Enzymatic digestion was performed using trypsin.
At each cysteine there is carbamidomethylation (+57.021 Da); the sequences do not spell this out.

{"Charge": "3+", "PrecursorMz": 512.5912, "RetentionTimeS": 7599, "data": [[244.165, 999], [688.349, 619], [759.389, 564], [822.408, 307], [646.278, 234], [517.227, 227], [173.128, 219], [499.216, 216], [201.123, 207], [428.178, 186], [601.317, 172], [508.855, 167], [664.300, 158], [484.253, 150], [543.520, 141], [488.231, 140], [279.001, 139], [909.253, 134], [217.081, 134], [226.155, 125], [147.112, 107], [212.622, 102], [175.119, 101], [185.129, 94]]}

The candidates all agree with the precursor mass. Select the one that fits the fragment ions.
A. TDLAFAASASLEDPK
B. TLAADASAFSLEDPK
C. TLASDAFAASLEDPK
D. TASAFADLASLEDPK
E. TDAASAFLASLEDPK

Pick E, TDAASAFLASLEDPK. b and y ions with a match: 7 for A, 5 for B, 6 for C, 7 for D and 9 for E.

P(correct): 0.99
Fragment ions: y1 = 147.112; int(SL-CO) = 173.128; int(LA) = 185.129; int(SL) = 201.123; b2 = 217.081; y2-H2O = 226.155; y2 = 244.165; b5-H2O = 428.178; y4 = 488.231; b6-H2O = 499.216; b6 = 517.227; y5 = 601.317; b7-H2O = 646.278; b7 = 664.300; y6 = 688.349; y7 = 759.389